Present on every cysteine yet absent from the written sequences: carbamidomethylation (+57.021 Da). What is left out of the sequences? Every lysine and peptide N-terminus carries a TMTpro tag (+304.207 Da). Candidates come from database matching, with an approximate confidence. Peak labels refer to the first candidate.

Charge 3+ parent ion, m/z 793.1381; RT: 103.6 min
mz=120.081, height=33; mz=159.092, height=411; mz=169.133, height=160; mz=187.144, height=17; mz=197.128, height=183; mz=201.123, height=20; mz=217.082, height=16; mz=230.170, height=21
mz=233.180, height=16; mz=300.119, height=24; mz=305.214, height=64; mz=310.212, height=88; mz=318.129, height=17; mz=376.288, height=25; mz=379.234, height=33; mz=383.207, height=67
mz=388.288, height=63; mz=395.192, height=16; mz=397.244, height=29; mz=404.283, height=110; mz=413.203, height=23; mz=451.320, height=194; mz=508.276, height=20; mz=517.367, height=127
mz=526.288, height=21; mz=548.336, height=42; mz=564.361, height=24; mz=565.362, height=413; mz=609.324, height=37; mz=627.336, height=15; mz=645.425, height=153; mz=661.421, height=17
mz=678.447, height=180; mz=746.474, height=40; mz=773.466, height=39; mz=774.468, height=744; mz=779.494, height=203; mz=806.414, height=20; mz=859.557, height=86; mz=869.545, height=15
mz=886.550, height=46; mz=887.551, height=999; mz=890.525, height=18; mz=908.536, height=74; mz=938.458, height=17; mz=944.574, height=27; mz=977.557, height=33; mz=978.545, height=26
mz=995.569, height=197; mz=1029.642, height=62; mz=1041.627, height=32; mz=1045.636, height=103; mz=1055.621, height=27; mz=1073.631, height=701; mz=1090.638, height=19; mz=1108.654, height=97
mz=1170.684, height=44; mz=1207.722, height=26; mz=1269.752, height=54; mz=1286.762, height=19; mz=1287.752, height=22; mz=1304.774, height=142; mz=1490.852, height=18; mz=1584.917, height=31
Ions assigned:
451.320,y1 +K
565.362,y2 +N
678.447,y3 +L
779.494,y4 +T
908.536,y5 +E
995.569,y6 +S
1108.654,y7 +L
1207.722,y8 +V
1304.774,y9 +P
1490.852,y10 +W
404.283,b1 +V
517.367,b2 +I
645.425,b3 +Q
774.468,b4 +E
887.551,b5 +I
1073.631,b6 +W
1170.684,b7 +P
1269.752,b8 +V
548.336,y2-NH3
661.421,y3-NH3
890.525,y5-H2O
977.557,y6-H2O
978.545,y6-NH3
1090.638,y7-H2O
1286.762,y9-H2O
1287.752,y9-NH3
869.545,b5-H2O
1055.621,b6-H2O
376.288,a1
746.474,a4
859.557,a5
1045.636,a6
169.133,PV-CO internal
197.128,PV internal
201.123,LS internal
217.082,SE internal
300.119,SET-H2O internal
310.212,PVL internal
318.129,SET internal
383.207,WPV internal
397.244,PVLS internal
526.288,PVLSE internal
627.336,PVLSET internal
159.092,W immonium
305.214,intact tag
Sequence: VIQEIWPVLSETLNK [very high]
Calculated monoisotopic mass: 2376.3914 Da
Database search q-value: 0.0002
Protein match: Transportin 3 (Tnpo3, D4AAM0)
Taxon: Rattus norvegicus
Observed mass: 2376.392 Da

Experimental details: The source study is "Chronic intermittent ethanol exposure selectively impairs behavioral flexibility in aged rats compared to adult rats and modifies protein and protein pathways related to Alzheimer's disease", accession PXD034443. Sample: Rattus norvegicus. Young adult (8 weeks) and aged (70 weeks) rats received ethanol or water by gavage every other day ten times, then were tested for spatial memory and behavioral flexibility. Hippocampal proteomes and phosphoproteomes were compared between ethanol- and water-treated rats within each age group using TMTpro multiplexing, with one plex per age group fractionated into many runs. Digestion protease: trypsin. Mass spectrometer: Q Exactive HF.